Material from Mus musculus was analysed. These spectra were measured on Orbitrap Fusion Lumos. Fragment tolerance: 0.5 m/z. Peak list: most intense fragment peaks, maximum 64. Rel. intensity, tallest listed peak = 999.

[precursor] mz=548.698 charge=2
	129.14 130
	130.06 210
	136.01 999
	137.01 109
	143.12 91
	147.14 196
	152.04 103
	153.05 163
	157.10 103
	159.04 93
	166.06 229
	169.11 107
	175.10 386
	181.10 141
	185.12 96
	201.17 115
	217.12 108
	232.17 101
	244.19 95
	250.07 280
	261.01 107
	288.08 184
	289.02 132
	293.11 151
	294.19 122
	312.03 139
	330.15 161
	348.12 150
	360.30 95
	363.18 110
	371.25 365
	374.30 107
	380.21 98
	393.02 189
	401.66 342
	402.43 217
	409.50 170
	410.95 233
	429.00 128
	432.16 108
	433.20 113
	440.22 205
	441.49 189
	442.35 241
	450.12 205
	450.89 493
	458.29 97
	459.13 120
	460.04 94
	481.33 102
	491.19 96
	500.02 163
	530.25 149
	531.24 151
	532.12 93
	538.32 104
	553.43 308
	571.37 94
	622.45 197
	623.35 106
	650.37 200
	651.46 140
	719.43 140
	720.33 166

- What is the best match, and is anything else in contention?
  T[+79.9663]PS[+79.9663]IS[+79.9663]PVR
Certainty: almost certain

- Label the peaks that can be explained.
  y1-H2O	157.10
y1	175.10
b2-H3PO4	181.10
b2-H2O	261.01
b3-H3PO4	348.12
y3	371.25
y4-H3PO4	440.22
y4	538.32
y5-H3PO4	553.43
y6-H3PO4	720.33

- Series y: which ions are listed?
  y1, y3 and y4.

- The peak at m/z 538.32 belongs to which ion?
  At m/z 538.32 the ion is y4, which denotes the last 4 residues (SPVR), charge 1+.

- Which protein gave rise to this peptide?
  Catenin delta-2 (Ctnnd2, O35927), residues 1078 to 1085.